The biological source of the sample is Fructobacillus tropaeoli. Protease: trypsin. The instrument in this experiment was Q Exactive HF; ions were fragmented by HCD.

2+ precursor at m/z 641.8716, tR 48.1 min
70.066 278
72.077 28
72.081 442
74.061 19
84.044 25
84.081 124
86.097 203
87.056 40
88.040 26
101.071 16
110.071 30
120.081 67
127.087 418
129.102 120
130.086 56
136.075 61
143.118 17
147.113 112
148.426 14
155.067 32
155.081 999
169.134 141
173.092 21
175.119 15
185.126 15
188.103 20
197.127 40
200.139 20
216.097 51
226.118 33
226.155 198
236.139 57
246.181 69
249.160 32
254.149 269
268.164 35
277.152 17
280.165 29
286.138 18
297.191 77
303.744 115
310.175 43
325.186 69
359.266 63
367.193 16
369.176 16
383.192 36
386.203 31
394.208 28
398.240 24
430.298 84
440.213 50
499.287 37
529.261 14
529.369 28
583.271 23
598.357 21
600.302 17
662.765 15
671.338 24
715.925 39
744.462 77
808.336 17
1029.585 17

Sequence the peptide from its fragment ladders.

For the precursor at m/z 641.8716 in charge state 2+, the neutral mass is 1281.729 Da.

From a start of water plus a proton (19.018), the y ions read from the C-terminal end:
y1 147.113: +128.095 = K
y2 246.181: +99.068 = V
y3 359.266: +113.085 = L/I
y4 430.298: +71.032 = A
y5 529.369: +99.071 = V
y7 744.462: +215.093 = a gap consistent with N + T, or Q + S
y 1029.585: +285.123 = an open gap
From the last y ion to the whole peptide (MH+): 253.15 = a gap consistent with P + R

b series, N-terminal end first, starting from the mass of a proton (1.007):
b2 155.081: +154.074 = a gap consistent with G + P
b3 254.149: +99.068 = V
b4 325.186: +71.037 = A
b5 440.213: +115.027 = D

Given the precursor mass, the b ion at 440.213 and the y ion at 744.462 break bonds that are 99.07 apart: V

So far the sequence reads {154.074}VADV{215.093}VALVK, with masses in place of the unread parts. Read L as L or I.

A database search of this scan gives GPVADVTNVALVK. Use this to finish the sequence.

Gap 154.074 -> GP (154.074)
Gap 215.093 -> TN (215.091)
The peptide's calculated mass is 1281.729 Da.

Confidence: 99%
Ions assigned:
70.066 → Imm-P
72.081 → Imm-V
74.061 → Imm-T
84.081 → Imm-K-NH3
86.097 → Imm-L/I
87.056 → Imm-N
88.040 → Imm-D
127.087 → a2
129.102 → y1-H2O
130.086 → y1-NH3
147.113 → y1
155.081 → b2
169.134 → internal-PV-CO
185.126 → internal-AL
188.103 → internal-TN-CO
197.127 → internal-PV
216.097 → internal-TN
226.155 → a3
236.139 → b3-H2O
246.181 → y2
254.149 → b3
268.164 → internal-PVA
286.138 → internal-VAD
297.191 → a4
325.186 → b4
359.266 → y3
383.192 → internal-PVAD
386.203 → internal-TNVA
398.240 → internal-NVAL
430.298 → y4
440.213 → b5
529.369 → y5
744.462 → y7
1029.585 → y10